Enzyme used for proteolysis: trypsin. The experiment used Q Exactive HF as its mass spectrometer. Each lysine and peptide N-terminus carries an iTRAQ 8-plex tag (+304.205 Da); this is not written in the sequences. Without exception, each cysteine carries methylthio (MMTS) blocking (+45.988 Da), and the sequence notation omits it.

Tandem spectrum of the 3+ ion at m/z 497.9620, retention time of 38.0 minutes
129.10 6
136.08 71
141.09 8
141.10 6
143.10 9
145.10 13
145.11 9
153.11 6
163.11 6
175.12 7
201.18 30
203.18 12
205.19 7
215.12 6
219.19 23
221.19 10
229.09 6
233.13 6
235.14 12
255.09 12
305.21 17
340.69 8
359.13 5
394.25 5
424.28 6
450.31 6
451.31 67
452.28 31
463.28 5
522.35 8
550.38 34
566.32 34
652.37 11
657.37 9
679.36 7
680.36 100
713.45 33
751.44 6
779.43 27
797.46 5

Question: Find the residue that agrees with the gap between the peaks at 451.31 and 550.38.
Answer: Observed difference: 99.07. Matching residue: valine (V). Residue mass: 99.07.

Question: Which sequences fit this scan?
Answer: FNNVYVK
Confidence in the match: 99%

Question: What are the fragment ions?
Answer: [(451.31, "y1"), (550.38, "y2"), (713.45, "y3"), (452.28, "b1"), (566.32, "b2"), (680.36, "b3"), (779.43, "b4"), (424.28, "a1"), (652.37, "a3"), (751.44, "a4"), (229.09, "int. NN"), (136.08, "immonium Y"), (305.21, "whole tag")]

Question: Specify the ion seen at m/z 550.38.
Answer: Identity of m/z 550.38: y2 - the last 2 residues (VK), charge 1+.

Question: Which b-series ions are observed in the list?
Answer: b1, b2, b3 and b4.